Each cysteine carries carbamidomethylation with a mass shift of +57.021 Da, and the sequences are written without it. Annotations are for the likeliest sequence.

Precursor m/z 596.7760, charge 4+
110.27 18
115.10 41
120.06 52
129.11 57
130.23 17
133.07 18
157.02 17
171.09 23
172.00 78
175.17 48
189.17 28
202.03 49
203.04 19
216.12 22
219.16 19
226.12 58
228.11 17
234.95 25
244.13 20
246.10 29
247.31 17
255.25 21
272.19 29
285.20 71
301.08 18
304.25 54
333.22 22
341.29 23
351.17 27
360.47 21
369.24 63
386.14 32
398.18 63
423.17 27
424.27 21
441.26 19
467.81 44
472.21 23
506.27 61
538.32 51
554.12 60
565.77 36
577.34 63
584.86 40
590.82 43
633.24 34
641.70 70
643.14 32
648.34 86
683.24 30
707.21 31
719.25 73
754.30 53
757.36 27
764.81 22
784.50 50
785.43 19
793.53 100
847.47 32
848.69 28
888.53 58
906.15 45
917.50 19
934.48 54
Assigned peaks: 175.17 (y(1) +R) | 369.24 (y(3) +GH) | 506.27 (y(4) +H) | 577.34 (y(5) +A) | 648.34 (y(6) +A) | 719.25 (y(7) +A) | 360.47 (y(7)^2) | 847.47 (y(8) +Q) | 934.48 (y(9) +S) | 584.86 (y(11)^2 +SF) | 641.70 (y(12)^2 +N) | 707.21 (y(13)^2 +M) | 472.21 (y(13)^3) | 764.81 (y(14)^2 +D) | 793.53 (y(15)^2 +G) | 906.15 (y(17)^2 +PQ) | 172.00 (b(2) +NG) | 285.20 (b(3) +I) | 351.17 (y(3)-18) | 917.50 (y(9)-17) | 120.06 (immonium F)
Likeliest peptide: NGISTTPQGDMNSFSQAAAHGHR
Reliability: 99%
PTMs: none; Monoisotopic mass: 2383.0724 Da; Intensity explained: 44%; Stretches of unproven order: N1-G2, S4-T6, P7-Q8, S13-F14, G21-H22

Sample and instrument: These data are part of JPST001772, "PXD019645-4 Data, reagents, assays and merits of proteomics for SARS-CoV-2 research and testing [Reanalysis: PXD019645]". Proteolytic enzyme: trypsin. Spectra from Orbitrap Fusion Lumos. Fragment masses are of low resolution, good to about 0.5 m/z.